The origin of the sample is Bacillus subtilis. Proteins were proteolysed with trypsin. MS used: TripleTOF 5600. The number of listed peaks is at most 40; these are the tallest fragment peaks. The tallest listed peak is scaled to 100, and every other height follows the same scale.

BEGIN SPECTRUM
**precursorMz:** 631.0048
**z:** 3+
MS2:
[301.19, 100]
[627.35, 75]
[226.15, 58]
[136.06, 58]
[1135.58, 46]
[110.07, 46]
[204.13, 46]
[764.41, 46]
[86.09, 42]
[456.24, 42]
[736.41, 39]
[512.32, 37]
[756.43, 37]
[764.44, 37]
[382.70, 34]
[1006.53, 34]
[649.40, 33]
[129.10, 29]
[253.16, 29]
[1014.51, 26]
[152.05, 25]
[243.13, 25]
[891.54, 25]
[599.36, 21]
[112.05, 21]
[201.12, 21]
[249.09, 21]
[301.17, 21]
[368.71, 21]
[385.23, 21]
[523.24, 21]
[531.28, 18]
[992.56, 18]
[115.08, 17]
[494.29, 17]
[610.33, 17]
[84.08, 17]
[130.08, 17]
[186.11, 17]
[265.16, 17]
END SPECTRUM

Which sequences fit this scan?
DIRIEHIEEPKTEPGK, 99%

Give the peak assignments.
204.13 = y2 | 301.19 = y3 | 531.28 = y5 | 756.43 = y7 | 1014.51 = y9 | 627.35 = b5 | 764.41 = b6 | 382.70 = b6^2 | 1006.53 = b8 | 1135.58 = b9 | 610.33 = b5-NH3 | 736.41 = a6 | 456.24 = EPKT internal | 86.09 = imm(L/I)